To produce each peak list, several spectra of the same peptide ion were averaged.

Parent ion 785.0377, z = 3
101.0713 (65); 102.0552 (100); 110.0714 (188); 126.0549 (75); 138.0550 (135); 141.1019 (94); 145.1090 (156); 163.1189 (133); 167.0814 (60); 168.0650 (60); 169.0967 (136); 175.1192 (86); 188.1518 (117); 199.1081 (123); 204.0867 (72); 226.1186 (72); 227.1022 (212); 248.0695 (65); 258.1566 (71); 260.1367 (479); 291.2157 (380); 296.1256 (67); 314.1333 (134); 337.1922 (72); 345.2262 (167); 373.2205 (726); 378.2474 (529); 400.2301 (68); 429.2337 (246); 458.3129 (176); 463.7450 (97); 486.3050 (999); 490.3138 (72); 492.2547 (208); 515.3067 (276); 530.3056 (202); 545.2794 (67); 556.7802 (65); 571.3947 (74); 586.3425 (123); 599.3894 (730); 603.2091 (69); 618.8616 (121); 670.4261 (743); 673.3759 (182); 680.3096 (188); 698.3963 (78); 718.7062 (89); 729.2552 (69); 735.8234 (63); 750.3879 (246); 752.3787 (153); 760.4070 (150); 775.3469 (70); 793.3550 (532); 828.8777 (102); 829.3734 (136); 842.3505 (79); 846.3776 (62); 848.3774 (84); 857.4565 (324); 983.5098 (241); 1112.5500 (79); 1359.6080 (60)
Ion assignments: 291.2157 y(1) +K(itraq4), 378.2474 y(2) +S, 515.3067 y(3) +H, 258.1566 y(3)++, 586.3425 y(4) +A, 673.3759 y(5) +S, 337.1922 y(5)++, 760.4070 y(6) +S, 857.4565 y(7) +P, 429.2337 y(7)++, 842.3505 y(14)++, 260.1367 b(1) +(itraq4)-D, 373.2205 b(2) +I, 486.3050 b(3) +I, 599.3894 b(4) +L, 670.4261 b(5) +A, 463.7450 y(8)-H3PO4++, 983.5098 y(9)-H3PO4, 492.2547 y(9)-H3PO4++, 1112.5500 y(10)-H3PO4, 556.7802 y(10)-H3PO4++, 1359.6080 y(12)-H3PO4, 680.3096 y(12)-H3PO4++, 793.3550 y(14)-H3PO4++, 828.8777 y(15)-H3PO4++, 345.2262 a(2), 458.3129 a(3), 571.3947 a(4), 752.3787 precursor-H3PO4+++, 141.1019 internal AP-CO, 169.0967 internal AP, 199.1081 internal PE-CO, 227.1022 internal PE, 248.0695 internal SC(cam), 296.1256 internal PES-H2O, 314.1333 internal PES, 603.2091 internal PESC(cam)E, 102.0552 immonium E, 110.0714 immonium H, 145.1090 tag ion, 829.3734 y(15)-H3PO4++ 13C
Leading candidate: (itraq4)-DIILAPESC(cam)EGS(ph)PSSAHSK(itraq4)
Certainty: 99%
Chemical formula: C90[13C]6H158N25[15N]2O37PS

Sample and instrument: Sample from Mus musculus. Precursor fragmentation: HCD.